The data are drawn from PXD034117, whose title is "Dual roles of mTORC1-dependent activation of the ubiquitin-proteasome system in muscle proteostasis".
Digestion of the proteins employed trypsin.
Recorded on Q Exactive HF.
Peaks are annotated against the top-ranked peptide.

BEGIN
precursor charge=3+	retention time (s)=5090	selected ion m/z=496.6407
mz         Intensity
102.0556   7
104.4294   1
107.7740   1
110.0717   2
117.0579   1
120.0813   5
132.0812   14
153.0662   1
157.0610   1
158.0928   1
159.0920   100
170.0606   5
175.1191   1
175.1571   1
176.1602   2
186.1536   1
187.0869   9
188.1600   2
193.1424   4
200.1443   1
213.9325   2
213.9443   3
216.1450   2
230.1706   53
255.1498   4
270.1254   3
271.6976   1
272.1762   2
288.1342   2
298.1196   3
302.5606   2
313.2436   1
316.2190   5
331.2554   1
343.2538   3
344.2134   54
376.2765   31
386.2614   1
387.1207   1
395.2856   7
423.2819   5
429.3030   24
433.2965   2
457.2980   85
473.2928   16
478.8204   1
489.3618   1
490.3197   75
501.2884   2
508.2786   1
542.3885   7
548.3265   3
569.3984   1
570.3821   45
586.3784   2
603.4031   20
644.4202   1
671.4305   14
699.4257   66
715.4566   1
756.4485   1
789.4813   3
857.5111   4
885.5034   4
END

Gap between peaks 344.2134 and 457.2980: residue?
Delta = 113.0846; match: leucine or isoleucine (L/I) (residue mass 113.0841).

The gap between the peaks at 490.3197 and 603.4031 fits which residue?
That is a gap of 113.0834, so it matches leucine or isoleucine (L/I) (residue mass 113.0841).

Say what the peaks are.
y1 +K[TMT6plex] 376.28; y2 +N 490.32; y3 +L 603.40; y4 +W 789.48; b1 +[TMT6plex]-N 344.21; b2 +L 457.30; b3 +I 570.38; b4 +E 699.43; b5 +W 885.50; y2-NH3 473.29; y3-NH3 586.38; a1 316.22; a2 429.30; a3 542.39; a4 671.43; a5 857.51; imm. E 102.06; imm. W 159.09; whole tag 230.17

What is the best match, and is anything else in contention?
[TMT6plex]-NLIEWLNK[TMT6plex] (99%)

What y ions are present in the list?
y1, y2, y3 and y4.